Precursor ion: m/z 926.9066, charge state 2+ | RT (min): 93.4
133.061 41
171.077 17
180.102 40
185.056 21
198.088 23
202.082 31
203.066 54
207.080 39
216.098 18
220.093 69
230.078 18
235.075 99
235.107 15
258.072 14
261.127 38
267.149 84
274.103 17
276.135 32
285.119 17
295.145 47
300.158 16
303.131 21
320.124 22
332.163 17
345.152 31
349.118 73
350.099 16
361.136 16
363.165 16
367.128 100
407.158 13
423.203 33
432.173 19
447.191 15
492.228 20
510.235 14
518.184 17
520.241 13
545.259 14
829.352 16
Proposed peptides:
* FFQSFGDLSSADAIM[Oxidation]SN, highly likely, 90%
Share of listed intensity explained: 81% | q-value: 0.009 | From protein: Globin A1 (GLNA1, M3WVZ4) | Residues: 42-58 | Organism: Felis catus | Neutral mass: 1851.799 Da | Order not shown by the fragments: F5-D7, L8-I14
Marked peaks: 133.06 (y1) | 220.09 (y2) | 367.13 (y3) | 295.15 (b2) | 423.20 (b3) | 510.24 (b4) | 829.35 (b7) | 202.08 (y2-H2O) | 203.07 (y2-NH3) | 303.13 (y3-CH4SO) | 349.12 (y3-H2O) | 350.10 (y3-NH3) | 492.23 (b4-H2O) | 267.15 (a2) | 198.09 (QS-H2O internal) | 207.08 (M[Oxidation]S-CO internal) | 216.10 (QS internal) | 235.08 (M[Oxidation]S internal) | 235.11 (SF internal) | 261.13 (IM[Oxidation] internal) | 274.10 (SAD internal) | 276.14 (FQ internal) | 320.12 (FGD internal) | 332.16 (AIM[Oxidation] internal) | 361.14 (SSAD internal) | 363.17 (FQS internal) | 407.16 (SFGD internal) | 447.19 (DAIM[Oxidation] internal)

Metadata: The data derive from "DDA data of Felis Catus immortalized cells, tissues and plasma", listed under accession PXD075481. The sample originates from Felis catus. Resource study building a PeptideAtlas of the domestic cat proteome from immortalized feline cell lines, several tissues and serum using DDA proteomics. Tissues come from a single healthy cat, acquired as technical replicate runs; the aim is identification coverage, not comparison between groups. Sample details: material: brain tissue; health: healthy. The protease used was trypsin. MS instrument: Q Exactive HF | fragmentation: HCD.